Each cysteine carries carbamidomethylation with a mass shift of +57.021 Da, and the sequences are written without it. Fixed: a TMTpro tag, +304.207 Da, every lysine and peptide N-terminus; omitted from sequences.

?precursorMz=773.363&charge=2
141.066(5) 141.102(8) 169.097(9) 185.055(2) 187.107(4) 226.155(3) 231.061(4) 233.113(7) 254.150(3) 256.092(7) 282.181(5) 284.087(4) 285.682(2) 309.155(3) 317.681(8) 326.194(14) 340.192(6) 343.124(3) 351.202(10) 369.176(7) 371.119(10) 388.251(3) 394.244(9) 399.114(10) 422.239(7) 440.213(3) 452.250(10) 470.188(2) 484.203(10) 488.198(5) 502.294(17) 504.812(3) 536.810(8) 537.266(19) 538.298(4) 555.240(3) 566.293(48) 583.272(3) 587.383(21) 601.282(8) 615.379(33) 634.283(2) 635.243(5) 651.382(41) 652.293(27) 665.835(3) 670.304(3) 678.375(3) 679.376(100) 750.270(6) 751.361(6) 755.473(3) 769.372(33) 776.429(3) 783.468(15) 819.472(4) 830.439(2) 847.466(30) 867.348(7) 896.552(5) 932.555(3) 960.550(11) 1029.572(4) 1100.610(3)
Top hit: M[+15.9949]NIPALS[+79.9663]ADDV
P(correct): 99%
Molecular formula: C56[13C]7H106N13[15N]2O25PS | Source protein: Protein KIBRA (WWC1, Q8IX03) | Species: Homo sapiens | Residues whose order the peaks leave open: S7-D9, D10-V11
Identified fragments: 679.38 b3; 566.29 b2; 651.38 a3; 615.38 b3-CH4SO; 769.37 y8-H3PO4; 847.47 b5; 502.29 b2-CH4SO; 783.47 b5-CH4SO; 960.55 b6; 452.25 b1; 169.10 internal-PA; 601.28 y6-H3PO4; 141.10 internal-PA-CO; 233.11 y2; 867.35 y8; 282.18 internal-IPA; 896.55 b6-CH4SO; 635.24 internal-PALS[+79.9663]AD; 488.20 y5-H3PO4; 819.47 a5; 538.30 a2; 1029.57 b7-H3PO4; 231.06 internal-DD; 776.43 b4; 932.56 a6; 1100.61 b8-H3PO4; 830.44 b5-NH3

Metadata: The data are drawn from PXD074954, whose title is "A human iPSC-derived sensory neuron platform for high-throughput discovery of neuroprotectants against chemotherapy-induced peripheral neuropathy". Sample origin: Homo sapiens. Recorded for this sample: run type: fraction series; extract: Fe-NTA phosphopeptide enrichment; fraction: 6. Peptides were produced with trypsin as the protease. The instrument was Orbitrap Ascend, and the fragmentation method was HCD.